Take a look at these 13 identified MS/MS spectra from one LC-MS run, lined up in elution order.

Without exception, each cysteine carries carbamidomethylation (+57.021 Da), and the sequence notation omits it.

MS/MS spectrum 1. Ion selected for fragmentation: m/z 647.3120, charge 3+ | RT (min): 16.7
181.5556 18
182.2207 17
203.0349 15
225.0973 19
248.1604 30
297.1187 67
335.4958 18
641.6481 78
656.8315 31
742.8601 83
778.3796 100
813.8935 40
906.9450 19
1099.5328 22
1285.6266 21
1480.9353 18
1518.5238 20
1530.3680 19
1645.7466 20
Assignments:
248.16 y2
1099.53 y11
656.83 y13(2+)
742.86 y15(2+)
778.38 y16(2+)
813.89 y17(2+)
225.10 b2-18
297.12 b3-17
641.65 p-17(3+)
Proposed sequence: QNAAAGDGRPGPQDAQGTTK (prob. 90%)
Precursor error: -0.1 ppm
Protein's organism: Toxoplasma gondii
Stretches of unproven order: Q1-A3, G6-D7, G8-R9, P10-T18, T19-K20

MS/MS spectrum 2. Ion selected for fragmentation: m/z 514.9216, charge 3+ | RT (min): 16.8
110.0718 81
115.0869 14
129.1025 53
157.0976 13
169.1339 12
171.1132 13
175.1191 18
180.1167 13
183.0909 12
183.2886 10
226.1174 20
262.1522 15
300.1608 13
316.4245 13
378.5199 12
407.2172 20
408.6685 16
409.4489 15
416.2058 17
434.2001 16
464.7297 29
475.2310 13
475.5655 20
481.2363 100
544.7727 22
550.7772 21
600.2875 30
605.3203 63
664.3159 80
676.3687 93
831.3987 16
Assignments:
175.12 y1
262.15 y2
605.32 y5
676.37 y6
407.22 y7(2+)
544.77 y10(2+)
434.20 b8(2+)
600.29 y11-17(2+)
664.32 y12-17(2+)
171.11 a2
226.12 int. PQ
110.07 imm. H
Proposed sequence: TPQQSSTHATEISR (prob. 90%)
Precursor error: -0.3 ppm
Protein's organism: Toxoplasma gondii
Stretches of unproven order: T1-Q4, S5-T7, T10-I12

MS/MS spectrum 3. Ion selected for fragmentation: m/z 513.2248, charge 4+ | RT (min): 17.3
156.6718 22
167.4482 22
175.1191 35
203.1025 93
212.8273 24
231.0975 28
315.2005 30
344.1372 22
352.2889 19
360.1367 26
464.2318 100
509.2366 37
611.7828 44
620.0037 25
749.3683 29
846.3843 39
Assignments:
175.12 y1
846.38 y7
509.24 y9(2+)
231.10 b2
360.14 b3
203.10 a2
Proposed sequence: TEEADKETEGNSSCSHLR (prob. 90%)
Precursor error: -0.2 ppm
Protein's organism: Toxoplasma gondii
Stretches of unproven order: T1-E2, A4-E9, G10-N11, S12-L17

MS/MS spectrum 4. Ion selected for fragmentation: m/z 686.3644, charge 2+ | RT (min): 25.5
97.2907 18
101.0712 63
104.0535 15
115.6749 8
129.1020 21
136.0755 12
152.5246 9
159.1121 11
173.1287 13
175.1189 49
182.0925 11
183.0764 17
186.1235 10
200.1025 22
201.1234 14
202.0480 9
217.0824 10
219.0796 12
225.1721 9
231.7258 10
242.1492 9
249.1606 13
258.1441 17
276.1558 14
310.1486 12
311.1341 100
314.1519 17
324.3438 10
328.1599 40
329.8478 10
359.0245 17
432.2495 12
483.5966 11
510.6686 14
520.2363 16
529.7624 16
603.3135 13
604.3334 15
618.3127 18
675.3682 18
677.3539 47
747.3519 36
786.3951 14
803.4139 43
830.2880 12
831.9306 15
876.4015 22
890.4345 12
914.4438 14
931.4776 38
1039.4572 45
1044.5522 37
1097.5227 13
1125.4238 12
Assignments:
276.16 y2
604.33 y6
675.37 y7
803.41 y8
931.48 y9
1044.55 y10
200.10 b2
328.16 b3
129.10 y1-18
258.14 y2-18
786.40 y8-17
914.44 y9-17
182.09 b2-18
183.08 b2-17
310.15 b3-18
311.13 b3-17
101.07 a1
677.35 p-18(2+)
242.15 int. QL
Proposed sequence: QAQLQQASAAVEK (prob. 99%)
Precursor error: -0.8 ppm
Protein's organism: Toxoplasma gondii
Stretches of unproven order: Q1-A2, S8-V11, E12-K13

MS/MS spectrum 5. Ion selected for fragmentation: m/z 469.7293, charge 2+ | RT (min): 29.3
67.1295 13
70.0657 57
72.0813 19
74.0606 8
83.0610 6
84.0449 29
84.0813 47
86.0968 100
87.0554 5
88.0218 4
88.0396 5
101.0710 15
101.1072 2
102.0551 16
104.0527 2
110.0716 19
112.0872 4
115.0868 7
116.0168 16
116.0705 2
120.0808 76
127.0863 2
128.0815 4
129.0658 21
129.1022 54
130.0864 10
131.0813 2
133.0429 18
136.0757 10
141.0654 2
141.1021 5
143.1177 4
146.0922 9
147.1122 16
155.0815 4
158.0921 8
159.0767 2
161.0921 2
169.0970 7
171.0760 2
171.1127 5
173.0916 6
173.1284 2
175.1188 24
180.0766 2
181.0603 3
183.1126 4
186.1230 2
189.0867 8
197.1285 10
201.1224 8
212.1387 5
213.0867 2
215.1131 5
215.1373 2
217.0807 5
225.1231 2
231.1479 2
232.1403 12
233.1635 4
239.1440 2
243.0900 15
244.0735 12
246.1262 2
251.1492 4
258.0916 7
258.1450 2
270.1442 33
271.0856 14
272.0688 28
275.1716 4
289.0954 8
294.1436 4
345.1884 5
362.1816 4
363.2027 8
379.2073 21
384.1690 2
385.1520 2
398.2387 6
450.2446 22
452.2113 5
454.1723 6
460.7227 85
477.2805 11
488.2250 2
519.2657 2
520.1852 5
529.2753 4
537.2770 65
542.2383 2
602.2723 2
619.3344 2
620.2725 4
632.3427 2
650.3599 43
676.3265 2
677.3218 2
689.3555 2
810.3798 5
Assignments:
175.12 y1
232.14 y2
379.21 y3
450.24 y4
537.28 y5
650.36 y6
289.10 b2
158.09 y1-17
215.11 y2-17
362.18 y3-17
519.27 y5-18
271.09 b2-18
272.07 b2-17
384.17 b3-18
385.15 b3-17
542.24 b5-18
101.07 a1
460.72 p-18(2+)
131.08 int. SA-28
141.07 int. SA-18
159.08 int. SA
173.13 int. LS-28
183.11 int. LS-18
201.12 int. LS
84.04 imm. Q-17
86.10 imm. L/I
112.09 imm. R-17
120.08 imm. F
133.04 imm. C(cam)
Proposed sequence: QCLSAFGR (prob. 99%)
Precursor error: +0.1 ppm
Protein's organism: Toxoplasma gondii
Stretches of unproven order: Q1-C2

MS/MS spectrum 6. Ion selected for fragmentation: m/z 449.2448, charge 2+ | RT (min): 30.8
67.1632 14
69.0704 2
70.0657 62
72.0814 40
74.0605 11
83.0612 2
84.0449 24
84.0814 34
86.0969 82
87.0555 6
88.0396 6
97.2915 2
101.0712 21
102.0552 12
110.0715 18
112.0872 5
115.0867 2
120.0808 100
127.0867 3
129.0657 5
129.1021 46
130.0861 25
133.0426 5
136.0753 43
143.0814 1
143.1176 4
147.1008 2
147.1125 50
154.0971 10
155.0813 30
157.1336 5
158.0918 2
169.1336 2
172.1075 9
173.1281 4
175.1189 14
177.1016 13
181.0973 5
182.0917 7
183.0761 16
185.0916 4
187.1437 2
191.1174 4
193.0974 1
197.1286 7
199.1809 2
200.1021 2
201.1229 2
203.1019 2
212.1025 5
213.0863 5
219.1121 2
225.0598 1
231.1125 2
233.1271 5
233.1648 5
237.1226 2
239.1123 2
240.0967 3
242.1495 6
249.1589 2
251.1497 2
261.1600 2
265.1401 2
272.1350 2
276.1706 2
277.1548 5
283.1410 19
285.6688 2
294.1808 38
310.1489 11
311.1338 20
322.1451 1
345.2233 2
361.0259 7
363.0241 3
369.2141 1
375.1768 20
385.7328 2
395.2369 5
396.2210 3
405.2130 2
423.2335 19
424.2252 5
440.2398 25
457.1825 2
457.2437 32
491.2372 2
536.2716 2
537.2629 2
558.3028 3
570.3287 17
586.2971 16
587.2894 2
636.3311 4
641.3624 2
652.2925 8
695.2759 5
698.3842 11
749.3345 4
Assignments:
147.11 y1
294.18 y2
457.24 y3
570.33 y4
285.67 y4(2+)
641.36 y5
698.38 y6
200.10 b2
129.10 y1-18
130.09 y1-17
276.17 y2-18
277.15 y2-17
182.09 b2-18
183.08 b2-17
239.11 b3-18
240.10 b3-17
310.15 b4-18
311.13 b4-17
423.23 b5-18
424.23 b5-17
586.30 b6-18
587.29 b6-17
101.07 a1
172.11 a2
440.24 p-18(2+)
129.07 int. AG
242.15 int. GAI
405.21 int. GAIY
84.04 imm. Q-17
84.08 imm. K-17
86.10 imm. L/I
120.08 imm. F
136.08 imm. Y
Proposed sequence: QAGAIYFK (prob. 99%)
Precursor error: -0.6 ppm
Protein's organism: Toxoplasma gondii
Stretches of unproven order: Q1-A2

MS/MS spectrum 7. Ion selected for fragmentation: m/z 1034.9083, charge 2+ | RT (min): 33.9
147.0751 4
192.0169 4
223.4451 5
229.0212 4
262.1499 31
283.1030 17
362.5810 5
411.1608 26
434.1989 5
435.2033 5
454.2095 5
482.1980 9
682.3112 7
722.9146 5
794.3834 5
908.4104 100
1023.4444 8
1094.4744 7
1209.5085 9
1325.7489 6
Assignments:
262.15 y2
434.20 y4
682.31 y6
908.41 y8
1023.44 y9
1094.47 y10
1209.51 y11
283.10 b4-18
411.16 b6-18
482.20 b7-18
Proposed sequence: EGGGAGADNMDADPETFGDSR (prob. 90%)
Precursor error: -2.7 ppm
Protein's organism: Toxoplasma gondii
Stretches of unproven order: E1-M10, P14-E15, T16-F17, G18-D19, S20-R21

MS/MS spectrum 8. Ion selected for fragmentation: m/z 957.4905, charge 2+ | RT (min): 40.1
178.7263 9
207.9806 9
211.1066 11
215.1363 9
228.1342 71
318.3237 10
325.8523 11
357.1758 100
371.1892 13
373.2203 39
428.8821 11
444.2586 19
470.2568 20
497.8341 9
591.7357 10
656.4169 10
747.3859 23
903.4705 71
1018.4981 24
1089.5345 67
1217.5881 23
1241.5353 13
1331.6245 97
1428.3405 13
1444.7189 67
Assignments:
373.22 y3
444.26 y4
747.39 y7
903.47 y9
1018.50 y10
1089.53 y11
1217.59 y12
1331.62 y13
1444.72 y14
228.13 b2
357.18 b3
470.26 b4
211.11 b2-17
371.19 int. QEI
Proposed sequence: VQEILNQADGVMATAPTR (prob. 99%)
Precursor error: -0.6 ppm
Protein's organism: Toxoplasma gondii
Stretches of unproven order: V1-Q2, G10-V11, M12-T14, P16-R18

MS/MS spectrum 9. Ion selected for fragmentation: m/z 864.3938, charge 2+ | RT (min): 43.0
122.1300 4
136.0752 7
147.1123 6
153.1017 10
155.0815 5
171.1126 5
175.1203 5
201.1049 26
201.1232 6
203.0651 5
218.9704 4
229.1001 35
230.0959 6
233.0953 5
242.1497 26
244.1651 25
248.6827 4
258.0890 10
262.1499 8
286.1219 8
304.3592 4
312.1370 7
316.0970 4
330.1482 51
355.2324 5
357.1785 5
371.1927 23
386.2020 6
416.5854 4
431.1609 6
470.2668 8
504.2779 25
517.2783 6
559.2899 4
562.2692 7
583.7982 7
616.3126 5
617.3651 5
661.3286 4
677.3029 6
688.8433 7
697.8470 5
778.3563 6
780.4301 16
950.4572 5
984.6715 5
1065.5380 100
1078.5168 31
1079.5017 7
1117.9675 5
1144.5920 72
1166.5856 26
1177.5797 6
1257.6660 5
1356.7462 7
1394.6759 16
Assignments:
147.11 y1
504.28 y4
617.37 y5
780.43 y6
1065.54 y9
1166.59 y10
583.80 y10(2+)
1394.68 y12
697.85 y12(2+)
203.07 b2
431.16 b4
386.20 y3-17
688.84 y12-18(2+)
316.10 b3-18
286.12 int. PGM
312.14 int. PMT-18
330.15 int. PMT
562.27 int. PGMYI
136.08 imm. Y
Proposed sequence: DSMPMTPGMYITQQK (prob. 99%)
Precursor error: +0.1 ppm
Protein's organism: Toxoplasma gondii
Stretches of unproven order: D1-S2, P7-M9, T12-Q14

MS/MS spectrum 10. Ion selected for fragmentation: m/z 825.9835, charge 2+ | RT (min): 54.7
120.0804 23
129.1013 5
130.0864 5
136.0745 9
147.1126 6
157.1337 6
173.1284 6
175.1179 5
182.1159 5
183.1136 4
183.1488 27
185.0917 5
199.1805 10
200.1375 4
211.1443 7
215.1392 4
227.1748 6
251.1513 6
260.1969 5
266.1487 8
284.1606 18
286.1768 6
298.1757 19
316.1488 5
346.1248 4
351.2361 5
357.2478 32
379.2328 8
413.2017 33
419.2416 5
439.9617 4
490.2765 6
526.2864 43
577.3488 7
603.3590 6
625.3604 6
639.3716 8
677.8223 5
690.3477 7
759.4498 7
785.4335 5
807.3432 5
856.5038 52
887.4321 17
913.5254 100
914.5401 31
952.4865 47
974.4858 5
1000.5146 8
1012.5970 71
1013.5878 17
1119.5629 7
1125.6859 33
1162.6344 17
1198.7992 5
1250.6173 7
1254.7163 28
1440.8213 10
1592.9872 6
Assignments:
175.12 y1
419.24 y3
490.28 y4
603.36 y5
759.45 y7
856.50 y8
913.53 y9
1012.60 y10
1125.69 y11
1254.72 y12
1440.82 y14
211.14 b2
298.18 b3
526.29 b5
639.37 b6
379.23 b4-18
183.15 a2
185.09 int. PS
266.15 int. PSV-18
284.16 int. PSV
316.15 int. SVE
413.20 int. PSVE
120.08 imm. F
Proposed sequence: LPSVEIVGPGVLAPFR (prob. 99%)
Precursor error: +1.2 ppm
Protein's organism: Toxoplasma gondii
Stretches of unproven order: L1-P2, G10-V11, P14-F15

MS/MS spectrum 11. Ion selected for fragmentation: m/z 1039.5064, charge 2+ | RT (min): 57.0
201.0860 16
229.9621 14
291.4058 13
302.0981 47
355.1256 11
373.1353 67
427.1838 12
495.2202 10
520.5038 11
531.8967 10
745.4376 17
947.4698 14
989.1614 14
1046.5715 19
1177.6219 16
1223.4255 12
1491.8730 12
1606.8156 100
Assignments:
745.44 y7
1046.57 y10
1177.62 y11
1606.82 y15
302.10 b3
373.14 b4
355.13 b4-18
201.09 int. EA
Proposed sequence: DGEAVPNAFMVSDMGVALVR (prob. 90%)
Precursor error: +0.5 ppm
Protein's organism: Toxoplasma gondii
Stretches of unproven order: D1-E3, P6-F9, V11-D13, M14-R20

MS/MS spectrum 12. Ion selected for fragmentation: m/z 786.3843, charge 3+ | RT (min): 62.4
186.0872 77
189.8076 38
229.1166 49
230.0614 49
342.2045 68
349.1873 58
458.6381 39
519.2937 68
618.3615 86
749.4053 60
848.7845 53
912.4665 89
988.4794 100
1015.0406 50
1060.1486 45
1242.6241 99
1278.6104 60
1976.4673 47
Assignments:
349.19 y3
519.29 y5
618.36 y6
749.41 y7
912.47 y8
186.09 b2
Proposed sequence: NADSALNTPPVFSMYMVGLMAK (prob. 90%)
Precursor error: +1.9 ppm
Protein's organism: Toxoplasma gondii
Stretches of unproven order: N1-A2, D3-M14, G18-L19, M20-K22

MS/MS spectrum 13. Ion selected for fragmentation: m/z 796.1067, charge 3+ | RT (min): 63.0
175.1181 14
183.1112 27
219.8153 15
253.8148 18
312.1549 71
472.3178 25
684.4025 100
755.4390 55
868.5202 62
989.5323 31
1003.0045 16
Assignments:
175.12 y1
472.32 y4
684.40 y6
755.44 y7
868.52 y8
989.53 b10
312.15 int. PVD
Proposed sequence: IISYADAALAPVDFALAPDLAIR (prob. 90%)
Precursor error: +1.6 ppm
Protein's organism: Toxoplasma gondii
Stretches of unproven order: I1-A10, P11-A15, P18-D19, L20-I22

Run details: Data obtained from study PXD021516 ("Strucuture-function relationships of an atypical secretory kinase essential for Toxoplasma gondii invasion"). Source organism: Toxoplasma gondii GT1. Enzymatic digestion was performed using trypsin. The data come from Q Exactive Plus.